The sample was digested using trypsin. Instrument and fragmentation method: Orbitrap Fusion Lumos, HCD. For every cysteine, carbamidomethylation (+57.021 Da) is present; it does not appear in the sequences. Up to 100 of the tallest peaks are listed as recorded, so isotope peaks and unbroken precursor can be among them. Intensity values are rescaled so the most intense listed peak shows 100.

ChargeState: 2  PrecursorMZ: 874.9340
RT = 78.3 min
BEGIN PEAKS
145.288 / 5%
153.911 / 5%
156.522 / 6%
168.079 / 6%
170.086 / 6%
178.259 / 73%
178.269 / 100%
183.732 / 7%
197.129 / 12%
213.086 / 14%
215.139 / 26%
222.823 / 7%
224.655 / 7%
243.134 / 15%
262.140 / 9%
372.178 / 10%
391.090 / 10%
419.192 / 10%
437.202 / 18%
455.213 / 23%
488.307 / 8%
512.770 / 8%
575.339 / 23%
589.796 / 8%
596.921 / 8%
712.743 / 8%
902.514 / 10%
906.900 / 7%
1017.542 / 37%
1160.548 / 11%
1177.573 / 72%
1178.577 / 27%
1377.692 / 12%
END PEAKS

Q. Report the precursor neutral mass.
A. Using (m/z − 1.00728) × 2, the mass is 1747.853 Da.

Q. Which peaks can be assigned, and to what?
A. 262.140 -> y2 +DK, 488.307 -> y4 +LL, 575.339 -> y5 +S, 902.514 -> y8 +DVL, 1017.542 -> y9 +N(+0.98), 1177.573 -> y10 +C, 1377.692 -> y12 +TV, 243.134 -> b2 +EL, 372.178 -> b3 +E, 1160.548 -> y10-NH3, 455.213 -> b4-H2O, 215.139 -> a2, 391.090 -> int(CN(+0.98)D), 1178.577 -> y10 iso1

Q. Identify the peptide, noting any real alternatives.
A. ELETVCN(+0.98)DVLSLLDK
Reliability: almost certain

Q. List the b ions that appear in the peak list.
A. b2 and b3.